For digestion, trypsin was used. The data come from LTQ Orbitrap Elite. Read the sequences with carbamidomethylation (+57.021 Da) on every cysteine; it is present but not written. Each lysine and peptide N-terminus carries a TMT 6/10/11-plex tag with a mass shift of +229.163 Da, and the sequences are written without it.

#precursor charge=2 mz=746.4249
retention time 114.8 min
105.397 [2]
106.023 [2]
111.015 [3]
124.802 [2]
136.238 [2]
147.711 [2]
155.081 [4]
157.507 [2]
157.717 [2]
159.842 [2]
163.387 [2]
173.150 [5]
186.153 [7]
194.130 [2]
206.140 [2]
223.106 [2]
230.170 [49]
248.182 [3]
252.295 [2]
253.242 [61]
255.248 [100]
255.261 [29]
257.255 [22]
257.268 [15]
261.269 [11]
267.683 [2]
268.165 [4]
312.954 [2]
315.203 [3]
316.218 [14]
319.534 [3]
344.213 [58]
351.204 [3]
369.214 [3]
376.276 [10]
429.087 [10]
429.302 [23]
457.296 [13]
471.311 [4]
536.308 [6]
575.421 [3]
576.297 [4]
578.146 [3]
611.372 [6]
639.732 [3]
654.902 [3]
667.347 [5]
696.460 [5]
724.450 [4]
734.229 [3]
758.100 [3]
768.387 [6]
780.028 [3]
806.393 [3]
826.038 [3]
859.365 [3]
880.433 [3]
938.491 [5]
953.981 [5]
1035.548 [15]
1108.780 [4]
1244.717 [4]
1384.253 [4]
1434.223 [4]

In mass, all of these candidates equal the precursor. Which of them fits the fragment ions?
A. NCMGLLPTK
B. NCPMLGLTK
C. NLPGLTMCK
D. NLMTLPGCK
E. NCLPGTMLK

Answer: C
Matched b and y ion counts: 2 for A, 2 for B, 10 for C, 5 for D and 2 for E.

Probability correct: 0.99
Marked peaks:
  230.170 cleaved tag
  268.165 LPG internal
  316.218 a1
  344.213 b1
  369.214 PGLT internal
  376.276 y1
  429.302 a2
  457.296 b2
  536.308 y2
  611.372 b4
  667.347 y3
  696.460 a5
  724.450 b5
  768.387 y4
  938.491 y6
  1035.548 y7